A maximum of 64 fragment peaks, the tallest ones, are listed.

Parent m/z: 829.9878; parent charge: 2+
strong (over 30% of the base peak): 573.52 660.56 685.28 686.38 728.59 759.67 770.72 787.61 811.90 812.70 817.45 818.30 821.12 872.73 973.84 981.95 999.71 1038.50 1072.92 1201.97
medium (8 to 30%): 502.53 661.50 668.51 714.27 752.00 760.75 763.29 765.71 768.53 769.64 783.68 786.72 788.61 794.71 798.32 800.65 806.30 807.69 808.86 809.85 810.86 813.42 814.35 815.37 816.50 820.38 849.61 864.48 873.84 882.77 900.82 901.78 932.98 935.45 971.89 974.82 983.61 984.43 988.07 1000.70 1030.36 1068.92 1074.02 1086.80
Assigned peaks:
m/z 502.53: y4
m/z 573.52: y5
m/z 660.56: y6
m/z 759.67: y7
m/z 872.73: y8
m/z 973.84: y9
m/z 1072.92: y10
m/z 1201.97: y11
m/z 787.61: b8
m/z 900.82: b9
m/z 999.71: b10
m/z 1086.80: b11
m/z 668.51: b7-H2O
m/z 769.64: b8-H2O
m/z 882.77: b9-H2O
m/z 821.12: p-H2O++
m/z 661.50: y6 M+1
m/z 760.75: y7 M+1
m/z 788.61: b8 M+1
m/z 873.84: y8 M+1
m/z 974.82: y9 M+1
m/z 1000.70: b10 M+1
m/z 1074.02: y10 M+1
Assignment: LSGSLEVTLVSATLLR
Probability: 0.99
Lower-ranked matches: -
Chemical formula: C73H131N19O24; Monoisotopic mass: 1657.9614 Da; Precursor mass error: -0.2 ppm; Backbone bonds with an ion: 8 of 15; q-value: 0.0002; Neutral mass: 1657.961 Da

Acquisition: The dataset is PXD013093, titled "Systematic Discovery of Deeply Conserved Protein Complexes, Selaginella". The sample material stems from Selaginella moellendorffii. Experimental condition: run type: fraction series; material: green tissue; extract: native protein extract, size exclusion chromatography; fraction: SEC fraction 23. The peptides result from digestion with trypsin. Instrument of acquisition: Orbitrap Fusion Lumos. Low-resolution MS/MS; allow 0.5 m/z on fragment masses.